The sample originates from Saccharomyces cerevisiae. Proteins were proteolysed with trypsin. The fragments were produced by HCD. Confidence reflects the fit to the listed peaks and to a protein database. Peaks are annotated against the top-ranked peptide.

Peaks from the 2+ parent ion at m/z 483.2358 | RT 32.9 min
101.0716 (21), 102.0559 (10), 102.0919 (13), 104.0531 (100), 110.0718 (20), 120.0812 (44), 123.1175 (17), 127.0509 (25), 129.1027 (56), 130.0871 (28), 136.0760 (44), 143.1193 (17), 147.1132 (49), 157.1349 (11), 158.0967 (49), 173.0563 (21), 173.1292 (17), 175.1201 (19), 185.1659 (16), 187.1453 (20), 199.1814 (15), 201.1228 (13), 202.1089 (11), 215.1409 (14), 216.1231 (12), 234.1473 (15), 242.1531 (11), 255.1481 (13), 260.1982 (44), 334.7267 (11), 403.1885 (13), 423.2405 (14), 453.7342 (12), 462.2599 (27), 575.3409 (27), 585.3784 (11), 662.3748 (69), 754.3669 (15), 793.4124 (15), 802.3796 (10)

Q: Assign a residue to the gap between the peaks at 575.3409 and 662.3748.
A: The spacing of 87.0339 matches serine (S), whose residue mass is 87.0320.

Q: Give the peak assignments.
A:
147.1132: y1
260.1982: y2
462.2599: y4
575.3409: y5
662.3748: y6
793.4124: y7
173.0563: b2
129.1027: y1-H2O
130.0871: y1-NH3
104.0531: immonium M

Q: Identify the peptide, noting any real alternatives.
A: GDMSISDLK
Match confidence: 99%

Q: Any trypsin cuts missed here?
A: None were missed.

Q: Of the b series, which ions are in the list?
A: b2.

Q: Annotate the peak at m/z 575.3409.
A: m/z 575.3409 is due to y5, that is, the last 5 residues (ISDLK), charge 1+.

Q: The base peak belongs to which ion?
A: m/z 104.0531 is immonium M: the immonium ion of methionine.